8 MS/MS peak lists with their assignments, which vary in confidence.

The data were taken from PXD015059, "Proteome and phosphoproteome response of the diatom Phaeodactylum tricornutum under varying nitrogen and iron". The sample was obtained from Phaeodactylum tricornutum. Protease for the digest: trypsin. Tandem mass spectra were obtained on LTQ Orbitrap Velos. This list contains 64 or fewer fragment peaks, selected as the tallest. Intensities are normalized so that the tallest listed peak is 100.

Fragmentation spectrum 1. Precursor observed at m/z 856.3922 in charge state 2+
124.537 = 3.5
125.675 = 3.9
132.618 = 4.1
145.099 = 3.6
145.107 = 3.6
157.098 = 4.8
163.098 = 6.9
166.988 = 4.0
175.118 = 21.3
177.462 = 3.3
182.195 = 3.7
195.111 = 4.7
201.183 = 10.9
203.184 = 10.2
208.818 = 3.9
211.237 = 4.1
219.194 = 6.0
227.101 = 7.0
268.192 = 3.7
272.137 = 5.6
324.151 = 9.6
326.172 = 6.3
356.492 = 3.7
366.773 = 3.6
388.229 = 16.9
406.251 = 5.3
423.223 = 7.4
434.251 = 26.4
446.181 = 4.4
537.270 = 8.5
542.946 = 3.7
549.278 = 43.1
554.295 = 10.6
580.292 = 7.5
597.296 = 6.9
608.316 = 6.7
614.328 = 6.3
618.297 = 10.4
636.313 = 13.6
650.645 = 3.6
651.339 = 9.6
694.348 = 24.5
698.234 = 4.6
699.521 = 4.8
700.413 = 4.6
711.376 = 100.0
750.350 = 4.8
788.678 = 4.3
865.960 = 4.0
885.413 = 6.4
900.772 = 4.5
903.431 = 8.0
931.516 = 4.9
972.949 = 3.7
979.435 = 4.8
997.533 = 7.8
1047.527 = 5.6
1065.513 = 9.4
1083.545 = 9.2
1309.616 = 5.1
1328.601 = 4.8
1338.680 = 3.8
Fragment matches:
mz,ion
175.118,y1
388.229,y3
614.328,y5
711.376,y6
979.435,y8
434.251,b1
549.278,b2
636.313,b3
272.137,y2-17
597.296,y5-17
694.348,y6-17
1065.513,y10-98
618.297,b3-18
903.431,b6-98
608.316,a3
195.111,int(PP)
227.101,int(PE)
326.172,int(PEV)
423.223,int(PPEV)
Leading candidate: [iTRAQ8plex]-EDSPST[Phospho]PPEVNR
Probability: 0.65
Alternative assignments: [iTRAQ8plex]-EDSPS[Phospho]TPPEVNR (0.35)
Too few site-determining ions to place the modification firmly.

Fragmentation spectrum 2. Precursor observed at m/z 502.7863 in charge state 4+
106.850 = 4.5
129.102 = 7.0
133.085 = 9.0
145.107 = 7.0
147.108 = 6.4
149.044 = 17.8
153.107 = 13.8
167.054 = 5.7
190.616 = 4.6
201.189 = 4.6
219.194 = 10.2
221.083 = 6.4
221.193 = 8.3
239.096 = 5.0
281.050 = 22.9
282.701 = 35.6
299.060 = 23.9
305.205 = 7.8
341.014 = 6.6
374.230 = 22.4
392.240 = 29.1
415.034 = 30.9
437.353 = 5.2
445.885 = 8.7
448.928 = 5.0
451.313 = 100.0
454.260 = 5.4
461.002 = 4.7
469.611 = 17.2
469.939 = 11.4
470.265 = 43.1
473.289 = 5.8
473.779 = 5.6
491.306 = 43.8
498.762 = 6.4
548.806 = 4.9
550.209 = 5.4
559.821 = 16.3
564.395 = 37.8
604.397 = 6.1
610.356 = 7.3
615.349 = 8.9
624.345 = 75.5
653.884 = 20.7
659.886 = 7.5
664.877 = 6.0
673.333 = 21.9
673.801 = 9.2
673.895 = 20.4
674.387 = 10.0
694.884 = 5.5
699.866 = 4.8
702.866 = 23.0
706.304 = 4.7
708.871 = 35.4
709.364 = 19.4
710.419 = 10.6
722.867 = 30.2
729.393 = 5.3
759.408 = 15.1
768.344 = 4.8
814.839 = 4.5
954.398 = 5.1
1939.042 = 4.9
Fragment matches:
mz,ion
451.313,y1
564.395,y2
282.701,y2^2
702.866,y9^2
759.408,y10^2
392.240,b1
491.306,b2
604.397,b3
673.333,b9^2
722.867,b10^2
610.356,y8-98^2
653.884,y9-98^2
710.419,y10-98^2
559.821,b8-98^2
624.345,b9-98^2
Leading candidate: [iTRAQ8plex]-SVLSTRS[Phospho]TEVLK[iTRAQ8plex]
Probability: 0.40
Alternative assignments: [iTRAQ8plex]-SVLSTRST[Phospho]EVLK[iTRAQ8plex] (0.30); [iTRAQ8plex]-SVLST[Phospho]RSTEVLK[iTRAQ8plex] (0.20); [iTRAQ8plex]-SVLS[Phospho]TRSTEVLK[iTRAQ8plex] (0.10)
Too few site-determining ions to place the modification firmly.

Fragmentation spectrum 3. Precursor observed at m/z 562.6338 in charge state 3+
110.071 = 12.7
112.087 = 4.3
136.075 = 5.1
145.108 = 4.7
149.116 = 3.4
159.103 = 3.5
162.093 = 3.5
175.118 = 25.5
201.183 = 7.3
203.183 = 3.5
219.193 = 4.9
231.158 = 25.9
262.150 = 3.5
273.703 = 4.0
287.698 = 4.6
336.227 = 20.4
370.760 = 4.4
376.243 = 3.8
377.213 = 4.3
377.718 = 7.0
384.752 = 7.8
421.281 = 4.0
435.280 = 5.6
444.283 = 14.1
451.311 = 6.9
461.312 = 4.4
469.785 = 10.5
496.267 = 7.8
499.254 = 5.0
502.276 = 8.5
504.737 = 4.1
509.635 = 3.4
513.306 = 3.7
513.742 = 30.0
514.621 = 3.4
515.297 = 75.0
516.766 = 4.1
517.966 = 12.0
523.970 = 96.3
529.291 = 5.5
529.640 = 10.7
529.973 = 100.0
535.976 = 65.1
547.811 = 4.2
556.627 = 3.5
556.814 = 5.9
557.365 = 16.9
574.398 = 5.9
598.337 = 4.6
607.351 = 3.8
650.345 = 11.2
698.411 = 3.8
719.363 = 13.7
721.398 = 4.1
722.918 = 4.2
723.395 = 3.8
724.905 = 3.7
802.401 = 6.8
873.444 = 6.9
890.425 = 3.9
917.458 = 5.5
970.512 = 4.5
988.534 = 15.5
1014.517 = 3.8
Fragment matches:
mz,ion
175.118,y1
262.150,y2
650.345,y6
461.312,b1
231.158,b1^2
574.398,b2
287.698,b2^2
336.227,b3^2
384.752,b4^2
435.280,b5^2
719.363,y7-98
917.458,y9-98
1014.517,y10-98
557.365,b2-17
376.243,b4-17^2
469.785,b6-98^2
513.306,b7-98^2
556.814,b8-98^2
607.351,b9-98^2
529.973,parent-98^3
556.627,parent-18^3
112.087,Imm-R-17
Leading candidate: [iTRAQ8plex]-RLPPTS[Phospho]SSTLSR
Probability: 0.95
Mods: an iTRAQ 8-plex tag on the N-terminus and phosphorylation on S6 | Formula: C61[13C]7H121N21[15N]O25P | Matched intensity: 37%

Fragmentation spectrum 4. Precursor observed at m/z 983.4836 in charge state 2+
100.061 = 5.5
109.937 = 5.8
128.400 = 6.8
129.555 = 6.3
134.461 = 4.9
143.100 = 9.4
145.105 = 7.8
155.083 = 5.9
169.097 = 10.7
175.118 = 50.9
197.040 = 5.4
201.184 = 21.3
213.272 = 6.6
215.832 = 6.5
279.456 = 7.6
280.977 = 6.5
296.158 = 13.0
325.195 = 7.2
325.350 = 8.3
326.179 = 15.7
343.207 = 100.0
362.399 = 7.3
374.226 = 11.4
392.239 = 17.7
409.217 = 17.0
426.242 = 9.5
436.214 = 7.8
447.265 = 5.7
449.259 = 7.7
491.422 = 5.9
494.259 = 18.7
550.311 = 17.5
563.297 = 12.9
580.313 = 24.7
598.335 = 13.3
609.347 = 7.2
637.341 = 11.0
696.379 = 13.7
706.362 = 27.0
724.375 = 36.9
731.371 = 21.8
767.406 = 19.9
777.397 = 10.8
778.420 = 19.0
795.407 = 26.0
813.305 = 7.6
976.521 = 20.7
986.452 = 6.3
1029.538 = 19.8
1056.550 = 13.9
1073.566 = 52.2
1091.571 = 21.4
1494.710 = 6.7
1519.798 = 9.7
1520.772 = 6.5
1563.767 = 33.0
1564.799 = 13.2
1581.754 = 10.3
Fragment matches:
mz,ion
175.118,y1
343.207,y3
392.239,b1
449.259,b2
550.311,b3
637.341,b4
724.375,b5
795.407,b6
325.195,y3-18
326.179,y3-17
426.242,y4-98
580.313,y6-98
778.420,y8-98
976.521,y10-98
1073.566,y11-98
706.362,b5-18
777.397,b6-18
609.347,a4
696.379,a5
169.097,int(AP)
296.158,int(PPT)
494.259,int(PPTPT)
Leading candidate: [iTRAQ8plex]-SGTSSAPPTPTPGT[Phospho]PAR
Probability: 0.85
Alternative assignments: [iTRAQ8plex]-SGTSSAPPTPT[Phospho]PGTPAR (0.10)
Too few site-determining ions to place the modification firmly.
Mods: an iTRAQ 8-plex tag on the N-terminus and phosphorylation on T14 | Formula: C73[13C]7H133N23[15N]O31P | Matched intensity: 57%

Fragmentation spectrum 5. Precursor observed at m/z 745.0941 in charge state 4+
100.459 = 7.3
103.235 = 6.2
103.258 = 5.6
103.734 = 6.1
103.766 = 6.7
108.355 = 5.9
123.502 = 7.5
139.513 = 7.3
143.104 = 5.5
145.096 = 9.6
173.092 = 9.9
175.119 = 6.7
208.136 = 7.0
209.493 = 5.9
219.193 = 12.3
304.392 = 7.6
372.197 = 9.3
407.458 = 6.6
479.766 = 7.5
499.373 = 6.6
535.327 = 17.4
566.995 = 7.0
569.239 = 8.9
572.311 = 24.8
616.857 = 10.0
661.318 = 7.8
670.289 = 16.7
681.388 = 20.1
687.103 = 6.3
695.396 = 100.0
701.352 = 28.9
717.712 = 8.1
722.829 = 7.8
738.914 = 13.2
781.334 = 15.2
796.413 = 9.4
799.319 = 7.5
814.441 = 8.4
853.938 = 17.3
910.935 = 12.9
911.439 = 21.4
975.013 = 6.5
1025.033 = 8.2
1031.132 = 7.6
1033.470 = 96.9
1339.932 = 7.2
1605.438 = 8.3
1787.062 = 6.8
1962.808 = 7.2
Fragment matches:
mz,ion
175.119,y1
569.239,y4
670.289,y5
799.319,y6
535.327,b4^2
616.857,b5^2
681.388,b6^2
738.914,b7^2
796.413,b8^2
853.938,b9^2
911.439,b10^2
1033.470,b12^2
372.197,y3-98
572.311,y5-98
701.352,y6-98
781.334,y6-18
814.441,y7-98
Leading candidate: [iTRAQ8plex]-FK[iTRAQ8plex]NAYEDDDDEDIETVQS[Phospho]R
Probability: 0.98
Mods: an iTRAQ 8-plex tag on the N-terminus, an iTRAQ 8-plex tag on K2 and phosphorylation on S18 | Formula: C109[13C]14H190N31[15N]2O50P | Matched intensity: 50%

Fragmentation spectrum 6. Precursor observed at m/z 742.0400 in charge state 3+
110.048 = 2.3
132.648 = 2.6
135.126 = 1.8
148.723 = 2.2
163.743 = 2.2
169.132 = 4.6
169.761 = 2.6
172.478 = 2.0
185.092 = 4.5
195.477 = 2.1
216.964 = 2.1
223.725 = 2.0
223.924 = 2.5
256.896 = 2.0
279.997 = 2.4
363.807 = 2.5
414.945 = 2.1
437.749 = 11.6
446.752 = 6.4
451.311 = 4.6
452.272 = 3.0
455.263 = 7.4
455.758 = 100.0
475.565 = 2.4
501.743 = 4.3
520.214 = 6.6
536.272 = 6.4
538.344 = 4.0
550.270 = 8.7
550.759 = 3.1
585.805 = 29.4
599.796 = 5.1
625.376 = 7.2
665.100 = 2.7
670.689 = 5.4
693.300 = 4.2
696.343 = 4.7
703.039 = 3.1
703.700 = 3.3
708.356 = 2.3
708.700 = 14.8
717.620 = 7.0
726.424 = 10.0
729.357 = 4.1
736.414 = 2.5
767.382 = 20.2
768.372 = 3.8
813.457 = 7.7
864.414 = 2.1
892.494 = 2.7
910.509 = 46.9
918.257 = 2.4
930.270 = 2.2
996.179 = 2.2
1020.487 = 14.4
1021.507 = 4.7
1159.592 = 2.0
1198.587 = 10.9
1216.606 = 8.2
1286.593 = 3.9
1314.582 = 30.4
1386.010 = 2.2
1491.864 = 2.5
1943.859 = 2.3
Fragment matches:
mz,ion
451.311,y1
538.344,y2
625.376,y3
726.424,y4
813.457,y5
910.509,y6
455.758,y6^2
729.357,y11^2
452.272,b1
696.343,b3
767.382,b4
1314.582,b9
892.494,y6-18
446.752,y6-18^2
1020.487,b7-98
1216.606,b9-98
1286.593,a9
185.092,int(PS)
Leading candidate: [iTRAQ8plex]-FEDAPSS[Phospho]PVPSTSSK[iTRAQ8plex]
Probability: 0.80
Alternative assignments: [iTRAQ8plex]-FEDAPS[Phospho]SPVPSTSSK[iTRAQ8plex] (0.15)
Too few site-determining ions to place the modification firmly.

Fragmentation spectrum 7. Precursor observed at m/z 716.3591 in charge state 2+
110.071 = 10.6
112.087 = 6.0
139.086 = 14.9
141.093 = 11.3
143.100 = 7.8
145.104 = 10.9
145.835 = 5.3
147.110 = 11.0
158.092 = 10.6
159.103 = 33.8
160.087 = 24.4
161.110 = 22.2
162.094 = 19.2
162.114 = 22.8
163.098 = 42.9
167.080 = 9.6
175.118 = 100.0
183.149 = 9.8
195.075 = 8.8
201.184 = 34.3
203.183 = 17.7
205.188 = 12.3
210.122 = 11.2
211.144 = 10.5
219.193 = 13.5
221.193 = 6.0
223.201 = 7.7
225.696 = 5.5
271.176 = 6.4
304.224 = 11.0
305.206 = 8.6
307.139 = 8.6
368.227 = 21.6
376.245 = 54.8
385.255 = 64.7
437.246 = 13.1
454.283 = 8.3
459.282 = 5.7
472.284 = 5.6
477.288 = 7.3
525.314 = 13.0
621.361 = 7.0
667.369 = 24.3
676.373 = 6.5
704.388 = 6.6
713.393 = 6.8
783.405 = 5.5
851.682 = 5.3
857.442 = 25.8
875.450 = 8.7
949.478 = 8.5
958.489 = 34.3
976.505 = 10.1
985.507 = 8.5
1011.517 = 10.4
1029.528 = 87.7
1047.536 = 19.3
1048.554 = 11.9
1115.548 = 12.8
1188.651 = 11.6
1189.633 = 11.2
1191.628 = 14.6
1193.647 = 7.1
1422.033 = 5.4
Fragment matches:
mz,ion
175.118,y1
385.255,y3
376.245,b1
477.288,b2
621.361,b4
158.092,y1-17
271.176,y2-17
368.227,y3-17
454.283,y4-98
525.314,y5-98
713.393,y7-98
857.442,y9-98
958.489,y10-98
459.282,b2-18
704.388,b5-18
949.478,b8-98
667.369,parent-98^2
112.087,Imm-R-17
Leading candidate: [iTRAQ8plex]-ATGSTSAS[Phospho]PLR
Probability: 0.65
Alternative assignments: [iTRAQ8plex]-ATGST[Phospho]SASPLR (0.15); [iTRAQ8plex]-ATGSTS[Phospho]ASPLR (0.10)
Too few site-determining ions to place the modification firmly.

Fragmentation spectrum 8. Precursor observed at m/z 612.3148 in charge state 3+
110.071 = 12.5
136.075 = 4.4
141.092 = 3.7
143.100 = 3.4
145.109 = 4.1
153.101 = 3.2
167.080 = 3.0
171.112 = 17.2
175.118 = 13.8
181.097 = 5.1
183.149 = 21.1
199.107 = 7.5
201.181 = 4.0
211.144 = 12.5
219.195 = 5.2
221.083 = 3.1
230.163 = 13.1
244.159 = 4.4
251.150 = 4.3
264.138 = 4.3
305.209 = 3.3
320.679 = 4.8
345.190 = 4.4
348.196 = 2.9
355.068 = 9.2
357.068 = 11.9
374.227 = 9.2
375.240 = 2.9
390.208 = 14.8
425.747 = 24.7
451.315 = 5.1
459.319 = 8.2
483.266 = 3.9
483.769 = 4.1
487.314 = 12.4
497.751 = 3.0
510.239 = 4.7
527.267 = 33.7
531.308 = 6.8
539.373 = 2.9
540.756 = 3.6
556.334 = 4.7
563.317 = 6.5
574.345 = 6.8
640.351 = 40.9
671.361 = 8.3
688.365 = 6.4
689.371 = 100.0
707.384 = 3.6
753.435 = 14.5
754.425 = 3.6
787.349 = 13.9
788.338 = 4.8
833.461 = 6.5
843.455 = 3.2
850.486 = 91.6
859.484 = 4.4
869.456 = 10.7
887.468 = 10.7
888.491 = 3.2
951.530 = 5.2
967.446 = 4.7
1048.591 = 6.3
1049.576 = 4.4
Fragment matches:
mz,ion
175.118,y1
390.208,y3
527.267,y4
264.138,y4^2
640.351,y5
320.679,y5^2
753.435,y6
850.486,y7
425.747,y7^2
951.530,y8
1048.591,y9
787.349,b4
510.239,y4-17
833.461,y7-17
487.314,b2-98
574.345,b3-98
689.371,b4-98
887.468,b6-98
967.446,b6-18
171.112,int(PT-28)
181.097,int(PT-18)
183.149,int(PI-28)
199.107,int(PT)
211.144,int(PI)
251.150,int(LH)
110.071,Imm-H
305.209,tag ion
Leading candidate: [iTRAQ8plex]-S[Phospho]ISDPTPILHSQR
Probability: 0.85
Alternative assignments: [iTRAQ8plex]-SIS[Phospho]DPTPILHSQR (0.15)
Too few site-determining ions to place the modification firmly.
Mods: an iTRAQ 8-plex tag on the N-terminus and phosphorylation on S1 | Formula: C69[13C]7H128N22[15N]O27P | Matched intensity: 72%